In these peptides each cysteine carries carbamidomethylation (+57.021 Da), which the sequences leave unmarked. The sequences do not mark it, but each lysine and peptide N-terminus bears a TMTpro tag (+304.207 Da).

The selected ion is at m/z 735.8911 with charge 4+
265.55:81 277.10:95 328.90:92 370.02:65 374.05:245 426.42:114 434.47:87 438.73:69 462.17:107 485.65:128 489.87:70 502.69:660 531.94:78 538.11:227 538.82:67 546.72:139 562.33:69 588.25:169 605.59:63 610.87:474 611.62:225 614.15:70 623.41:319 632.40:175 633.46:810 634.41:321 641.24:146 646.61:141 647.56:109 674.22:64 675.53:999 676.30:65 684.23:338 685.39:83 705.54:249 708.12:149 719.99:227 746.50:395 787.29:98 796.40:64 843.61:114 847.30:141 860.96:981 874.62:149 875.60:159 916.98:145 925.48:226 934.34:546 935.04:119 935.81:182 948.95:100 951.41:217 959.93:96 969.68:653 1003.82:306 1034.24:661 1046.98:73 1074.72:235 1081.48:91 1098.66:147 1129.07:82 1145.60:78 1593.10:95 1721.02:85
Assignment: EQALQEAM[Oxidation]EQLEQ[Deamidated]LELERK
Probability correct: 98%
Chemical formula: C113[13C]14H212N28[15N]4O44S
Calculated mass: 2939.5407 Da
Precursor error: -1.8 ppm
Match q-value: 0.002
Organism: Homo sapiens
Order not fixed by the main ion series: E1-Q2, M8-E12, L16-K19
Matched peaks: b4++ 374.05, b1 or y1-NH3 434.47, y5++ 489.87, b6++ 502.69, y6++ 546.72, b2 562.33, a3 605.59, y7++ 610.87, y12+++ 623.41, b3 633.46, b3 isotope 634.41, y8++ or b9++ 675.53, b4 746.50, b12++ or y11++ 860.96, b5 874.62, b13++ or y12-H2O++ 925.48, y12++ 934.34, y13++ 969.68, b6 1003.82, y14++ 1034.24, b15++ 1046.98, b7 1074.72, y16-H2O++ 1145.60, b12 1721.02

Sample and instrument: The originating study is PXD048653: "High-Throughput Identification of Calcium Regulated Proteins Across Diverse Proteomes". Origin (species): Homo sapiens. Experimental condition: strain: HEK293T; material: cell lysate, soluble fraction after heating; treatment: thermal gradient 42-62 °C (PISA); fraction: 2. The protein sample was treated with trypsin for digestion. Tandem mass spectra were obtained on Orbitrap Eclipse by means of CID fragmentation. MS2 resolution: low (0.5 m/z tolerance).